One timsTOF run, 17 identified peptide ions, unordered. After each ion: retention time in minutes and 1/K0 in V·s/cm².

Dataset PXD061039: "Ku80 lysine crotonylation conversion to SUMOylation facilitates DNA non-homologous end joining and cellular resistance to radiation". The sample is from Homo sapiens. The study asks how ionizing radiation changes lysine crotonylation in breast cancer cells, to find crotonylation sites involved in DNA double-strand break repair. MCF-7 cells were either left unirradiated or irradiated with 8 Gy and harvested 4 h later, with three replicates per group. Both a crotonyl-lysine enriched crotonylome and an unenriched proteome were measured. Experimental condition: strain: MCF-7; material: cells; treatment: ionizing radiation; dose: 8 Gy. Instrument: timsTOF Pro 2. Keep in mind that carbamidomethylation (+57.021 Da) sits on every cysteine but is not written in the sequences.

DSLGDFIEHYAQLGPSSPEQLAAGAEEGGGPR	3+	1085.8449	78.4	1.036
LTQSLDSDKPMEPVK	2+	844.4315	16.9	1.112
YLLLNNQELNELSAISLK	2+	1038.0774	79.2	1.237
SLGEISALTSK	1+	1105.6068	31.2	1.246
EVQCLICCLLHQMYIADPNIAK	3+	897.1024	83.7	0.991
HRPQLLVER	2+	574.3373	6.5	0.926
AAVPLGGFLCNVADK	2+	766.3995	59.6	1.038
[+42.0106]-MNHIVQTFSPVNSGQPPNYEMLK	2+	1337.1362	70.2	1.358
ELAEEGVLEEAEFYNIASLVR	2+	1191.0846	84.1	1.282
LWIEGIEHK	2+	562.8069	29.3	0.918
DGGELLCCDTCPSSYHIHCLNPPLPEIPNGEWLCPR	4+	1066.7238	73.3	0.958
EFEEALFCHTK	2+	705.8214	29.0	1.028
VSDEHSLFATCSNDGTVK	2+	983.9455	20.1	1.161
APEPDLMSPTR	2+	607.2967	22.1	0.900
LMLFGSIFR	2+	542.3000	73.8	0.913
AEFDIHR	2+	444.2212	8.5	0.786
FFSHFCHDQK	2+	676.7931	7.3	1.020